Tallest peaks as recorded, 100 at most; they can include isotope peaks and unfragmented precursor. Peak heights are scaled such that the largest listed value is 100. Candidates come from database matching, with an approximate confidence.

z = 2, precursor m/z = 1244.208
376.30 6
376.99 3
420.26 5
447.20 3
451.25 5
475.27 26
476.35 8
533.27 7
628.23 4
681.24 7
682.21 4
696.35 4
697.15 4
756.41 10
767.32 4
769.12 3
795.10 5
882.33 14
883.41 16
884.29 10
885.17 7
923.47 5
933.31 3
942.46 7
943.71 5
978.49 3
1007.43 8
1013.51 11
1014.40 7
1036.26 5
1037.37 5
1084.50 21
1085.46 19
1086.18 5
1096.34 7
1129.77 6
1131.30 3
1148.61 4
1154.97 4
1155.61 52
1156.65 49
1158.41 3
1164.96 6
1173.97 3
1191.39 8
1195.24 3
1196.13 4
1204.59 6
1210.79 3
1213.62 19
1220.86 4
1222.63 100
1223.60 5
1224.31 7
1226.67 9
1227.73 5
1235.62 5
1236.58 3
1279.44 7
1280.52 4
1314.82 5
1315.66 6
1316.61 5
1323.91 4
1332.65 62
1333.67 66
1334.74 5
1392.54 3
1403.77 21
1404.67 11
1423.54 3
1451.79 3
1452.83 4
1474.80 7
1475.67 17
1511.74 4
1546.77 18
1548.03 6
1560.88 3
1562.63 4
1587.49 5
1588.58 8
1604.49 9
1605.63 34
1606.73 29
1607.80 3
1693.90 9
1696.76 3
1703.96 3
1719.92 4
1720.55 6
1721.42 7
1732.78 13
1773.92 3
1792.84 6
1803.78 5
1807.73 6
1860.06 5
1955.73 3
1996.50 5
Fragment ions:
376.30 b1
447.20 a2
451.25 y1
475.27 b2
476.35 b2 13C
681.24 y3
682.21 y3 13C
756.41 b5
923.47 y5
942.46 b7
1013.51 b8
1014.40 b8 13C
1084.50 b9
1155.61 b10
1235.62 y8
1236.58 y8 13C
1315.66 y9-NH3
1316.61 y9-NH3 13C
1332.65 y9
1403.77 y10
1404.67 y10 13C
1451.79 b13
1474.80 y11
1546.77 b14-H2O
Sequences that fit:
- (tmtpro)-AVPLAGEAAAPAQLQNTEK(tmtpro) [99%]
Modifications: a TMTpro tag on the N-terminus and a TMTpro tag on K19 | Chemical formula: C97[13C]14H185N25[15N]4O34 | Monoisotopic mass: 2486.3990 Da | Explained intensity: 31% | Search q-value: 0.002 | Organism: Homo sapiens | Neutral mass: 2486.401 Da

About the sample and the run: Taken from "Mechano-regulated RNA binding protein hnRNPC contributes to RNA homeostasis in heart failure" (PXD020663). Organism of origin: Homo sapiens. Enzymatic digestion was performed using trypsin. Peptides were fragmented with CID and the spectra were recorded on Orbitrap Fusion Lumos. Fragments were measured at unit resolution, so match them within 0.5 m/z.